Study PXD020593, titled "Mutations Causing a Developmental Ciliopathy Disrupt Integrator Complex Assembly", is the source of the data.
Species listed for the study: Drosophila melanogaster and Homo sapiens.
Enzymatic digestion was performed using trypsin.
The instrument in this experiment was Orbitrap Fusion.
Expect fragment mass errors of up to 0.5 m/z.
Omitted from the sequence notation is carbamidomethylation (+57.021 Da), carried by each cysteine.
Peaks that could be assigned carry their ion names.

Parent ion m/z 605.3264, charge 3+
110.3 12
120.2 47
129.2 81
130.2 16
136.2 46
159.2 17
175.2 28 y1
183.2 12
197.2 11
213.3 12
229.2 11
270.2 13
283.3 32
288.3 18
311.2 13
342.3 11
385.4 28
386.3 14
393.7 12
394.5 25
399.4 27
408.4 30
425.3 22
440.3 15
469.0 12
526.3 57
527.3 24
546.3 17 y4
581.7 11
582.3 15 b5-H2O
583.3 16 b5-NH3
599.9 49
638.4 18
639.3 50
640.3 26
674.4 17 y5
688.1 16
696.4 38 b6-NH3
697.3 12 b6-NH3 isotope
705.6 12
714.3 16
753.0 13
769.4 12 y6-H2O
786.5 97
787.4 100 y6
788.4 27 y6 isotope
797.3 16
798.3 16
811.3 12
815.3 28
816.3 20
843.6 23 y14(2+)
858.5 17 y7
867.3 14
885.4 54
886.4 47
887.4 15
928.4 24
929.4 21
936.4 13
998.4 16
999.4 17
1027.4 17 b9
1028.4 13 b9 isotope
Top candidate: KLNEDLNEALKELER
Match confidence: firm, 99%
PTMs: none; Calculated mass: 1812.9581 Da; Precursor mass error: -0.4 ppm; Cleavages seen: 6 of 14; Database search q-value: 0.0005; Protein match: Lamin Dm0 (Lam, P08928); Organism: Drosophila melanogaster; Stretches of unproven order: L2-E8, E12-E14